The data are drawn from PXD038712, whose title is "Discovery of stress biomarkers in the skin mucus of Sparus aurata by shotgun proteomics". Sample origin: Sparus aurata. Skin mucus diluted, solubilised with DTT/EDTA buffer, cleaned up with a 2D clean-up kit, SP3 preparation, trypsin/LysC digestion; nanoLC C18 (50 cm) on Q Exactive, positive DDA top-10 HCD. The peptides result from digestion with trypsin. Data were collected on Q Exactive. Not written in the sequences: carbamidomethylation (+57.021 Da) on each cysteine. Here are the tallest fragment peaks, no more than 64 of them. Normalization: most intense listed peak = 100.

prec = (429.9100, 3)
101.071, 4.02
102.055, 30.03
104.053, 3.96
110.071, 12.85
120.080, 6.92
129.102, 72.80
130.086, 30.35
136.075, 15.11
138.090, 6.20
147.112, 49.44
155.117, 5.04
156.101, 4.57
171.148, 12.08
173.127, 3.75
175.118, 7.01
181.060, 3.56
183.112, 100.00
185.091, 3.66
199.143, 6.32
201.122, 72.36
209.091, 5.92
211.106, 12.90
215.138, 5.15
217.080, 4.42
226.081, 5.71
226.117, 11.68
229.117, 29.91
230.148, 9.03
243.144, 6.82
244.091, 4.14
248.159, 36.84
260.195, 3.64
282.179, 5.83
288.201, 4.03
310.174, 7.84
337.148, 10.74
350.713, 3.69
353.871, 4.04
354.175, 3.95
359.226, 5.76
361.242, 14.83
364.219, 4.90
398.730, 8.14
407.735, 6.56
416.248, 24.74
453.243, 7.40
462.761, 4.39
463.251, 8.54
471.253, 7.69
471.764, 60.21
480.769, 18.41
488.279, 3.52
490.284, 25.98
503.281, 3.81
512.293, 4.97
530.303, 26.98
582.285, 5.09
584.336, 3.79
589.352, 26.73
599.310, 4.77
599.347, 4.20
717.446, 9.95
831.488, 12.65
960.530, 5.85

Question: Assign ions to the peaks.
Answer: 147.112 [y1+ +K]; 248.159 [y2+ +T]; 361.242 [y3+ +I]; 490.284 [y4+ +E]; 589.352 [y5+ +V]; 717.446 [y6+ +K]; 359.226 [y6++]; 831.488 [y7+ +N]; 416.248 [y7++]; 960.530 [y8+ +E]; 480.769 [y8++]; 530.303 [y9++ +V]; 353.871 [y9+++]; 229.117 [b2+ +EV]; 129.102 [y1-H2O+]; 130.086 [y1-NH3+]; 230.148 [y2-H2O+]; 350.713 [y6-NH3++]; 407.735 [y7-NH3++]; 471.764 [y8-H2O++]; 211.106 [b2-H2O+]; 310.174 [b3-H2O+]; 102.055 [a1+]; 201.122 [a2+]; 171.148 [internal VV-CO]; 199.143 [internal VV]; 215.138 [internal IT]; 226.081 [internal EN-H2O]; 243.144 [internal NK]; 244.091 [internal EN]; 471.253 [internal VENK]

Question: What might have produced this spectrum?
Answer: EVVENKVEITK
Estimated probability: 99%